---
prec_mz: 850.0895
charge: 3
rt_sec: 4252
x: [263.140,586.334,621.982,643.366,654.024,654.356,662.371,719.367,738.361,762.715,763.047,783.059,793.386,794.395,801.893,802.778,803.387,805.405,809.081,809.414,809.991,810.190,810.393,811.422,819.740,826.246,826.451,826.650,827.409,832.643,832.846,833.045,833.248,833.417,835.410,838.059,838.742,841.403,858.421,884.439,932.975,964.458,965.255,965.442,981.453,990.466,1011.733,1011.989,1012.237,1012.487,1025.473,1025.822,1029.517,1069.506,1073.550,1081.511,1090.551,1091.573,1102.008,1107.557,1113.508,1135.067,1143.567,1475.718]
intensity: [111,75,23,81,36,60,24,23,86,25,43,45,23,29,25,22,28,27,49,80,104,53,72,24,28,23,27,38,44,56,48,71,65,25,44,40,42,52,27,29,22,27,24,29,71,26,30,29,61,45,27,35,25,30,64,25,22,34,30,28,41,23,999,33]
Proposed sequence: MEQQPARPPQPSQPPPPPPPMPF
Assignment confidence: possible, 50%
Ion assignments: 263.140 is y2, 738.361 is b13^2, 835.410 is b15^2, 841.403 is b7, 1029.517 is b19^2, 1073.550 is y10, 1135.067 is b21-NH3^2, 1143.567 is b21^2, 1475.718 is b13

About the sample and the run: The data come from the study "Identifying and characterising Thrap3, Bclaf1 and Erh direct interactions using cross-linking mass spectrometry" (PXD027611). The biological material was derived from Mus musculus. Conditions of this sample: strain: mouse embryonic stem cells; material: nuclear extract; treatment: DSSO cross-linking; extract: anti-ARID1A immunoprecipitation, high-pH reversed-phase fractionated. The peptides result from digestion with trypsin. Instrument: Orbitrap Fusion Lumos (fragmentation by CID).